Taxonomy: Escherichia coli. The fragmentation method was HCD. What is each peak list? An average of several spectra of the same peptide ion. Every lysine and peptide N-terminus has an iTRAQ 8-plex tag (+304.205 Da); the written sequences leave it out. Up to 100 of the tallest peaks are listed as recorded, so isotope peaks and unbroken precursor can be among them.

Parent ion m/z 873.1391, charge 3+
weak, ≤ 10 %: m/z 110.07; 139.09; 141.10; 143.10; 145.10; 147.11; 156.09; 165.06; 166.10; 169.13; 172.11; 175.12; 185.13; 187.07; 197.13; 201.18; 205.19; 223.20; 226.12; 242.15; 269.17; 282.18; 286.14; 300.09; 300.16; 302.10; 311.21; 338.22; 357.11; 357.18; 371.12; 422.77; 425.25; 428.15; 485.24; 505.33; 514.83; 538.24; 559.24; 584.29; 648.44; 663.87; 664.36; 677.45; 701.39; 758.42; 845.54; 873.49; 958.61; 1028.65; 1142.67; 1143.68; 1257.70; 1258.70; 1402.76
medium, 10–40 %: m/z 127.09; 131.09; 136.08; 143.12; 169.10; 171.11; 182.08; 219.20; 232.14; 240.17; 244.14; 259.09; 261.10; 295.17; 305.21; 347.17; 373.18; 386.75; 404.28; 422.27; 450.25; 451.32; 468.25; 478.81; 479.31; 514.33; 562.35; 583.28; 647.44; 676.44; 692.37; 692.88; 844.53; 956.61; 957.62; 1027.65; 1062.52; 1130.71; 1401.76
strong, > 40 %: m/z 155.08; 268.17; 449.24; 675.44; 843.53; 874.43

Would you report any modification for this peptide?
None.

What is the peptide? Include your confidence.
VTGLPAIADDSGLAVDALGGAPGIY
Estimated probability: 0.99

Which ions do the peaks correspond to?
y1 +Y	182.08
y2 +I	295.17
y4 +PG	449.24
b1 +V	404.28
b2 +T	505.33
b3 +G	562.35
b4 +L	675.44
b6 +PA	843.53
b7 +I	956.61
b8 +A	1027.65
b9 +D	1142.67
b10 +D	1257.70
b12 +SG	1401.76
a4	647.44
internal-GAP	226.12
internal-GLA	242.15
internal-GLP	268.17
internal-LPA	282.18
internal-AVD	286.14
internal-IAD	300.16
internal-ADD	302.10
internal-AVDA	357.18
internal-PAIAD	468.25
internal-PAIADD	583.28
imm Y	136.08
whole tag	305.21
internal-GLP+i	269.17
y4+i	450.25
internal-PAIADD+i	584.29
a4+i	648.44
b4+i	676.44
b4+2i	677.45
b6+i	844.53
b6+2i	845.54
b7+i	957.62
b7+2i	958.61
b8+i	1028.65
b9+i	1143.68
b10+i	1258.70
b12+i	1402.76

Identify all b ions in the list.
b1, b2, b3, b4, b6, b7, b8, b9, b10 and b12.

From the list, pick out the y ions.
y1, y2 and y4.